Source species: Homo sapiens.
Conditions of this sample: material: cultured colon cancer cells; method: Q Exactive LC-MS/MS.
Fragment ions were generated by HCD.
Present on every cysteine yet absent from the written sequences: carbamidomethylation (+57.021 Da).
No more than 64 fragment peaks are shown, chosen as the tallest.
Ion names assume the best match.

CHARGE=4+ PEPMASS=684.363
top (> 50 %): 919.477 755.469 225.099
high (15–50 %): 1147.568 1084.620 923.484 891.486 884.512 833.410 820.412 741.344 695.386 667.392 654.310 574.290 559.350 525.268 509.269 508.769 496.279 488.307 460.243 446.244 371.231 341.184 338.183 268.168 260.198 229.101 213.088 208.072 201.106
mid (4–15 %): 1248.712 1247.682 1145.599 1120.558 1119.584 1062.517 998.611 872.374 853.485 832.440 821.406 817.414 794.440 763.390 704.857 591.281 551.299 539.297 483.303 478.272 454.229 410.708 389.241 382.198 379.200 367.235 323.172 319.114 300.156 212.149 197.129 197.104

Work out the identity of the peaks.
[(260.198, "y2+ +LK"), (389.241, "y3+ +E"), (488.307, "y4+ +V"), (559.350, "y5+ +A"), (755.469, "y7+ +PV"), (884.512, "y8+ +E"), (1084.620, "y10+ +SL"), (1247.682, "y11+ +Y"), (794.440, "y14++ +PDK"), (225.099, "b2+ +SH"), (338.183, "b3+ +L"), (763.390, "b7+"), (382.198, "b7++"), (820.412, "b8+ +G"), (410.708, "b8++"), (919.477, "b9+ +V"), (460.243, "b9++"), (508.769, "b10++ +P"), (1147.568, "b11+ +M"), (574.290, "b11++"), (371.231, "y3-H2O+"), (197.104, "a2+"), (891.486, "a9+"), (1119.584, "a11+"), (197.129, "int(VP)"), (201.106, "int(PM-CO)"), (213.088, "int(PD)"), (229.101, "int(PM)"), (268.168, "int(PVA)"), (300.156, "int(AVE)"), (341.184, "int(PDK)"), (367.235, "int(PVAV)"), (379.200, "int(KYS)"), (496.279, "int(PVAVE)"), (591.281, "int(PDKYS)"), (509.269, "b10++ isotope")]

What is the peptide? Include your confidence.
SHLGRPDGVPMPDKYSLEPVAVELK
Reliability: secure

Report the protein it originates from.
Phosphoglycerate kinase 1 (PGK1, P00558), residues 62 to 86.

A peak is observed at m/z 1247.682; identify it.
The ion at m/z 1247.682 is y11+, corresponding to the last 11 residues (YSLEPVAVELK), charge 1+.

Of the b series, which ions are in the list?
b2, b3, b7, b8, b9, b10 and b11.

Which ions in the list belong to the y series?
y2, y3, y4, y5, y7, y8, y10, y11 and y14.